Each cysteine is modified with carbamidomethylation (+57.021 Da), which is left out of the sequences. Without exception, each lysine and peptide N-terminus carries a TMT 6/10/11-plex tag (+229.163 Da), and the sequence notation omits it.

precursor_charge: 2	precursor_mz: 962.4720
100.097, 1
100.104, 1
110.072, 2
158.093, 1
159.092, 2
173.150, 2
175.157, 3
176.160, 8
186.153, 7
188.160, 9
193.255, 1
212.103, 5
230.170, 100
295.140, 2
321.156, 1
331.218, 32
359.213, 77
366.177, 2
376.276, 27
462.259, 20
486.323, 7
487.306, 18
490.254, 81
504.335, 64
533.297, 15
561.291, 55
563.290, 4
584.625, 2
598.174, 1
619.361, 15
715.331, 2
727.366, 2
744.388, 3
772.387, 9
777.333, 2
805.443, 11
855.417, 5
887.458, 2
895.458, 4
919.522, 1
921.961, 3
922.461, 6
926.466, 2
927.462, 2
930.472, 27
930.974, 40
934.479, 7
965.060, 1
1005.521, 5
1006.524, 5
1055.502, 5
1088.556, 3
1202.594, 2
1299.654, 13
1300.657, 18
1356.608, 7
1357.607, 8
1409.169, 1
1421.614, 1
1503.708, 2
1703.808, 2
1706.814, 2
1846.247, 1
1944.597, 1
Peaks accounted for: 376.276 [y1 +K] | 504.335 [y2 +Q] | 619.361 [y3 +D] | 805.443 [y4 +W] | 934.479 [y5 +E] | 1005.521 [y6 +A] | 359.213 [b1 +E] | 490.254 [b2 +M] | 561.291 [b3 +A] | 772.387 [b5 +PN] | 486.323 [y2-18] | 487.306 [y2-17] | 1088.556 [y7-64] | 1202.594 [y8-64] | 1299.654 [y9-64] | 926.466 [b7-64] | 1055.502 [b8-64] | 1356.608 [b10-64] | 331.218 [a1] | 462.259 [a2] | 533.297 [a3] | 744.388 [a5] | 930.472 [precursor-64^2+] | 212.103 [internal PN] | 159.092 [imm(W)] | 230.170 [intact tag] | 930.974 [precursor-64^2+ isotope] | 1006.524 [y6 isotope] | 1300.657 [y9-64 isotope] | 1357.607 [b10-64 isotope]
Potential peptides: {"EMAPNM[Oxidation]AEWDQK": 0.99}
Elemental formula: C77[13C]8H132N18[15N]2O26S2; Stretches of unproven order: P4-N5

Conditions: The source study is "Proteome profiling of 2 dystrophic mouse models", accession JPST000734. Material from Mus musculus was analysed. Peptides were produced with trypsin as the protease. Fragment spectra were generated by HCD and measured on Q Exactive.